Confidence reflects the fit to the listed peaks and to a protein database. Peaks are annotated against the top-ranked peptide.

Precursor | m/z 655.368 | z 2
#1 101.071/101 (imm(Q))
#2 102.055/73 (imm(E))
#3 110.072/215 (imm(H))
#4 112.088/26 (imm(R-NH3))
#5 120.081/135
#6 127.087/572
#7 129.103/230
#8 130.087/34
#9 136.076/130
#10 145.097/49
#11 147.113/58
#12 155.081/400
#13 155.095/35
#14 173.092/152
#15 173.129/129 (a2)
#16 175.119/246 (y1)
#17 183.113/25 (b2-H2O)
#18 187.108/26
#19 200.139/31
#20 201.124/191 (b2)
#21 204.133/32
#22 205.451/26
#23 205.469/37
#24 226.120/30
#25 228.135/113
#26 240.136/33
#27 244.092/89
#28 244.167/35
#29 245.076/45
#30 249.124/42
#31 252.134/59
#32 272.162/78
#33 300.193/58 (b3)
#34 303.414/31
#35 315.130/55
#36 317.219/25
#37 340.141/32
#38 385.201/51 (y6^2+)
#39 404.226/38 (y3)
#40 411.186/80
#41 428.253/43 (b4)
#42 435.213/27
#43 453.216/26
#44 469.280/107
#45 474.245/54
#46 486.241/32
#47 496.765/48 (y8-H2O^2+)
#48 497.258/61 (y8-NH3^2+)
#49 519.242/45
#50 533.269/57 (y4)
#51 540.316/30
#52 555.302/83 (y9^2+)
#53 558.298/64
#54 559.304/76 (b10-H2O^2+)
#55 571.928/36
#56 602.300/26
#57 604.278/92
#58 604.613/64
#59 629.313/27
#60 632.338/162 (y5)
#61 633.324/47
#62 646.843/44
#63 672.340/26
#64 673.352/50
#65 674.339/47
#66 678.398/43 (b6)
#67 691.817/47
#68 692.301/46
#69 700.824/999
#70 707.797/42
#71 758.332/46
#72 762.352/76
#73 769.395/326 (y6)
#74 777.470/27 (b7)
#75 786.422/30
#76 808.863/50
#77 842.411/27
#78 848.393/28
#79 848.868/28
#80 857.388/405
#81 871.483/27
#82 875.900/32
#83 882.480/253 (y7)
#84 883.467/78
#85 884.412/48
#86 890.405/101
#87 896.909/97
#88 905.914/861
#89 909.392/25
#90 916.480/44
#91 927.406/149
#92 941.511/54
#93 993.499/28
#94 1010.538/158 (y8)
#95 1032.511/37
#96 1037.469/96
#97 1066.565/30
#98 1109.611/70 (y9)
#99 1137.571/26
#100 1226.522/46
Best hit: SLVQLHVETQR
How sure: almost certain
Alternatives: -
PTMs: none
Monoisotopic mass: 1308.7150 Da
Explained intensity: 26%
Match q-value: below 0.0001
Organism: Homo sapiens
Precursor neutral mass: 1308.721 Da
Order not fixed by the main ion series: S1-L2, T9-Q10

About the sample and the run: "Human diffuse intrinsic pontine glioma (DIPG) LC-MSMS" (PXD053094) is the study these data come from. Species of origin: Homo sapiens. Sample details: material: anti-Flag immunoprecipitate from whole-cell lysate; extract: Flag affinity pull-down, SDS-PAGE gel bands. Proteins were digested with trypsin. How were the spectra acquired? On Q Exactive HF, using HCD.